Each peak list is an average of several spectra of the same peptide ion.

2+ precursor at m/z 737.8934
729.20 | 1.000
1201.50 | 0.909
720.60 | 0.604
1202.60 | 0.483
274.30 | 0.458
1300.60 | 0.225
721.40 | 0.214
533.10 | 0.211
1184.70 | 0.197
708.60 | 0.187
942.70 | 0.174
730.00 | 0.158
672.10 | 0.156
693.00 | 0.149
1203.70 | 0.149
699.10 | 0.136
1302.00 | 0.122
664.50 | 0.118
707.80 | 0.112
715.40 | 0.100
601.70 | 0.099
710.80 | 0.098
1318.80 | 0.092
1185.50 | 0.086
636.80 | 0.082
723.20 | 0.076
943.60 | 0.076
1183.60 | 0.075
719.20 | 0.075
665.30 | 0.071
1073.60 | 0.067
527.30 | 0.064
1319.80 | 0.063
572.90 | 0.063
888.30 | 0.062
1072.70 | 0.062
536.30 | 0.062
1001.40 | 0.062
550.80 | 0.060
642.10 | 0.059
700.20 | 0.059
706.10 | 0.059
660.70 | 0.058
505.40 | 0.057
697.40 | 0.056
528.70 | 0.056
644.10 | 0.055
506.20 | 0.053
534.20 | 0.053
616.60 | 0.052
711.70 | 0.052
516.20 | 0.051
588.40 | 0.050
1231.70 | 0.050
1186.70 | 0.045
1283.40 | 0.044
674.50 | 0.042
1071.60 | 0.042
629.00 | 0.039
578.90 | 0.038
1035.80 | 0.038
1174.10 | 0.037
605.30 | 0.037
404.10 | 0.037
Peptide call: RSC[Carbamidomethyl]EKAGVLAEVR - 0.99
Molecular formula: C60H107N21O20S; Monoisotopic mass: 1473.7722 Da; Intensity explained: 55%; Order not fixed by the main ion series: K5-V8
Ion assignments: y2 at 274.30, b3 at 404.10, b4-NH3 at 516.20, b4 at 533.10, b4 M+1 at 534.20, y10²⁺ at 536.30, b6-NH3 at 715.40, parent-H2O²⁺ at 729.20, b8 at 888.30, y9 at 942.70, y9 M+1 at 943.60, b9 at 1001.40, y10 at 1071.60, b10 at 1072.70, b11-H2O at 1183.60, b11-NH3 at 1184.70, b11-NH3 M+1 at 1185.50, b11 at 1201.50, b11 M+1 at 1202.60, y11 at 1231.70, b12 at 1300.60, y12 at 1318.80, y12 M+1 at 1319.80

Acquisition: Source species: Escherichia coli. Fragmentation used: CID. Fragment masses are of low resolution, good to about 0.5 m/z.